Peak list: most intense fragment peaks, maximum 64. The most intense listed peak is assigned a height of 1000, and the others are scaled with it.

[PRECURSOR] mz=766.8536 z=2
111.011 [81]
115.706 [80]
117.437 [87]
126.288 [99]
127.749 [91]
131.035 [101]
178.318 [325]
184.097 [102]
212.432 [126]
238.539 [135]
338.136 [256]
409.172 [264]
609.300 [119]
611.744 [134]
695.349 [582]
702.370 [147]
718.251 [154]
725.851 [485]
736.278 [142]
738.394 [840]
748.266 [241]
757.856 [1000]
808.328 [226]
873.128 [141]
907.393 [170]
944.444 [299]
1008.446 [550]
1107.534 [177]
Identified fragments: 338.136 is b3-NH3, 409.172 is b4-NH3, 757.856 is parent-H2O²⁺, 808.328 is y7, 907.393 is y8, 944.444 is y9-CH4SO, 1008.446 is y9
Best hit: QPEAVTVDDAQM[+15.9949]GR
How sure: 0.60
Observed mass: 1531.693 Da

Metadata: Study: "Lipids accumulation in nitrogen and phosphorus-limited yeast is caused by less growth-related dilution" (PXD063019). Species in the dataset: Yarrowia lipolytica and Rhodotorula toruloides. Sample details: strain: IFO0880; material: cells; method: label-free data-dependent acquisition, Orbitrap Fusion Lumos. Digestion: trypsin. Fragmentation was done with HCD.